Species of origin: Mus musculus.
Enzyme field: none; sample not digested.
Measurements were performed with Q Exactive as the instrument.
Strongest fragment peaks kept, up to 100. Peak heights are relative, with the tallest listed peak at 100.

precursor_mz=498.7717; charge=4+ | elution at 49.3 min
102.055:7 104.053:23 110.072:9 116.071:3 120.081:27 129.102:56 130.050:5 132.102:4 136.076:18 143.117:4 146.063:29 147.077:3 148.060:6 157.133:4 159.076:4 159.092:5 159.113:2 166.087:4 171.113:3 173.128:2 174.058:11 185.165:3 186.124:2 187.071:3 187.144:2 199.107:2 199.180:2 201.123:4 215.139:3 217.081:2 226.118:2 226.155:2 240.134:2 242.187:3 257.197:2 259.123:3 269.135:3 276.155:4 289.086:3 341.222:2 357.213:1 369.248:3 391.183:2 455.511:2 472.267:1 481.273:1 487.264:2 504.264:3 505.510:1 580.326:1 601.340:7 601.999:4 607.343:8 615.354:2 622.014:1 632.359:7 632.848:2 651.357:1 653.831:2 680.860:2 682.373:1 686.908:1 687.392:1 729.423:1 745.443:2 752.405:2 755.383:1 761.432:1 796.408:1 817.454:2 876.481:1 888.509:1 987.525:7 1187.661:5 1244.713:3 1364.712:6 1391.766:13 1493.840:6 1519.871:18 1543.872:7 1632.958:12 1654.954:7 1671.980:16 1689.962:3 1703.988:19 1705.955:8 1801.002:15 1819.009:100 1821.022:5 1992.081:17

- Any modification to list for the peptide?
  Yep: acetylation on the N-terminus.

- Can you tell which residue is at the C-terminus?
  E, that is, glutamate.

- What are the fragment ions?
  148.060 → y1 +E
276.155 → y2 +K
391.183 → y3 +D
504.264 → y4 +L
632.359 → y5 +K
745.443 → y6 +L
876.481 → y7 +M
1391.766 → y11
1519.871 → y12 +K
1632.958 → y13 +I
1703.988 → y14 +A
1819.009 → y15 +D
455.511 → y15++++
174.058 → b1 +[+42.0106]-M
289.086 → b2 +D
680.860 → b11++
130.050 → y1-H2O
987.525 → y8-NH3
687.392 → y11-H2O++
1801.002 → y15-H2O
146.063 → a1
159.076 → int(DA-CO)
187.071 → int(DA)
242.187 → int(IK)
257.197 → int(KK)
357.213 → int(KLD)
102.055 → imm. E
104.053 → imm. M

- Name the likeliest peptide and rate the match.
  {"[+42.0106]-MDAIKKKMQMLKLDKE": "99%"}